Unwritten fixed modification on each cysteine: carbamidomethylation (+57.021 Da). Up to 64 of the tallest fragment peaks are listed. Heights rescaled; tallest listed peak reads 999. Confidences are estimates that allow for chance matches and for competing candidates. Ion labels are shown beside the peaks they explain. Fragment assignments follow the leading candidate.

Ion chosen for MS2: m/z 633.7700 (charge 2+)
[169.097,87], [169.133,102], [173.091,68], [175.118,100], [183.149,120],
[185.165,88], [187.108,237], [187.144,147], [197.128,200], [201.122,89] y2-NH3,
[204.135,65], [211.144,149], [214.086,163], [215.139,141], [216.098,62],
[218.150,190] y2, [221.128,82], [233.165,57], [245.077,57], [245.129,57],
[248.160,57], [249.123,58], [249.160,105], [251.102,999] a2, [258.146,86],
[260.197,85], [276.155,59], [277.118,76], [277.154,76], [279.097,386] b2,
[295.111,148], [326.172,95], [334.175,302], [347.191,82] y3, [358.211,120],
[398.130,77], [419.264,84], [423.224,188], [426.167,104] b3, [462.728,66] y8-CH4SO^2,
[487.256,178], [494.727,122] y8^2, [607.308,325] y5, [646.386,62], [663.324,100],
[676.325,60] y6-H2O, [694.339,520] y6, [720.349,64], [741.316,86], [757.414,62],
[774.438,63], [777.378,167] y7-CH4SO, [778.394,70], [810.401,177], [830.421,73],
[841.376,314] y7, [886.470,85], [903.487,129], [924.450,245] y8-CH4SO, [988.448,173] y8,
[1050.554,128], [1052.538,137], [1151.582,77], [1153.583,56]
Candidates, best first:
- DYFM(ox)SPYEAK: 99%
Elemental formula: C58H79N11O19S; Intensity explained: 43%; Source protein: ATP-dependent Clp protease proteolytic subunit (clpP, O67357); Residues: 179-188; Taxon: Aquifex aeolicus; Observed mass: 1265.525 Da

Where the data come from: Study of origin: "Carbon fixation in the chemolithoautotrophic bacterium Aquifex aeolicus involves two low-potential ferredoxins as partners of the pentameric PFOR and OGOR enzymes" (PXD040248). This sample is of Aquifex aeolicus origin. Sample conditions: strain: VF5; material: cells; medium: SME mineral medium with thiosulfate under H2/CO2; time: late exponential phase; extract: total protein extract (5% SDS), S-Trap digestion. The sample was digested using trypsin. Tandem mass spectra were obtained on Q Exactive by means of HCD fragmentation.